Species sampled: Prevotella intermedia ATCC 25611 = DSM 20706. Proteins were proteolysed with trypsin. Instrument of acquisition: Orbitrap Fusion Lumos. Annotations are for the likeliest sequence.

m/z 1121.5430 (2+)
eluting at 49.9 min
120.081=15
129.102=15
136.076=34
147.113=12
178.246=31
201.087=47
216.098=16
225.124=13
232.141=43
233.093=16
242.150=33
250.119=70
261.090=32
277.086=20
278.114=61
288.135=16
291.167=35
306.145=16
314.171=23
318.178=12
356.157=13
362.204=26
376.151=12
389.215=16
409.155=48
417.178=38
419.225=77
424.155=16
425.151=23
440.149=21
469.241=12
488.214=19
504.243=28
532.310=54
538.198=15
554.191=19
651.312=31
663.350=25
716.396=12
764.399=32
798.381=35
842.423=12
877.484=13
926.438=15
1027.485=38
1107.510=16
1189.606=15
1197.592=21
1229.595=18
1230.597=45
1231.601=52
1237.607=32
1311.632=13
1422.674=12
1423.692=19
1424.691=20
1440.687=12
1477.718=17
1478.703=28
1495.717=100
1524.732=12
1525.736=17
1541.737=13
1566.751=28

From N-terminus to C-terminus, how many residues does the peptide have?
A total of 21 residues.

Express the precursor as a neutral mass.
2241.071 Da, i.e. (m/z − 1.00728) × 2.

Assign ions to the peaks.
y1 147.113; y3 318.178; y4 389.215; y5 504.243; y6 651.312; y7 798.381; y8 926.438; y9 1027.485; y11 1197.592; y12 1311.632; y14 1495.717; y15 1566.751; b2 201.087; b3 314.171; y1-H2O 129.102; y14-H2O 1477.718; y14-NH3 1478.703; internal SFA-H2O 288.135; internal SFA 306.145; internal PSNG 356.157; internal PSNGL 469.241; Imm-F 120.081

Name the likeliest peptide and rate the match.
AEIQSFAPSNGLTQFFDANGK [99%]
Another precursor seems to contribute: NYM[Oxidation]EYTWDGSTLTMLGAGSK [z=2] - b2 278.114; y3 291.167; y4 362.204; y5 419.225; b3 425.151; y6 532.310; b4 554.191; y7 663.350; y8 764.399; y9 877.484; y13 1237.607; y14 1423.692; y15 1524.732